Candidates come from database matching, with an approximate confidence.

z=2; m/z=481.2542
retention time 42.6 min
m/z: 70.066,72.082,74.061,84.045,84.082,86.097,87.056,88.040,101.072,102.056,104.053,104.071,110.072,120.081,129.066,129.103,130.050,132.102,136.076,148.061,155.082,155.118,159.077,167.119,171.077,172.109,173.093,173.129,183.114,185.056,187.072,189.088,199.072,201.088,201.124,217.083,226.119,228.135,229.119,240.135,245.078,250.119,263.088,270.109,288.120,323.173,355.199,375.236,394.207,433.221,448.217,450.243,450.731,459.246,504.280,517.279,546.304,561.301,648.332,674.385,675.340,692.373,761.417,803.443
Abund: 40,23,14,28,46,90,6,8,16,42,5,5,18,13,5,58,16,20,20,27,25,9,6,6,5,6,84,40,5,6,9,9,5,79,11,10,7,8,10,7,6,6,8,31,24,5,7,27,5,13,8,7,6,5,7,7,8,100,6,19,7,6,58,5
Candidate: AESIGESRL
ID confidence: secure
Mods: none | Matched intensity: 57% | Species: Homo sapiens
Peak labels:
  84.045 immonium E-H2O
  86.097 immonium L/I
  102.056 immonium E
  132.102 y_1
  159.077 GE-CO internal
  173.093 a_2
  173.129 SI-CO internal
  183.114 SI-H2O internal
  187.072 GE internal
  189.088 ES-CO internal
  199.072 ES-H2O internal
  201.088 b_2
  201.124 SI internal
  217.083 ES internal
  270.109 b_3-H2O
  288.120 b_3
  375.236 y_3
  504.280 y_4
  561.301 y_5
  674.385 y_6
  761.417 y_7

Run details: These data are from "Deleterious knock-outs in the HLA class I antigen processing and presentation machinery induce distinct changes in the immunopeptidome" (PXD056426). The sample under study is from Homo sapiens. Sample conditions: strain: HAP1; material: cultured cells; extract: HLA class I immunopeptides (W6/32 immunoprecipitation). The experiment did not involve protease digestion of the sample. Spectra were acquired by HCD fragmentation; the instrument was Q Exactive HF.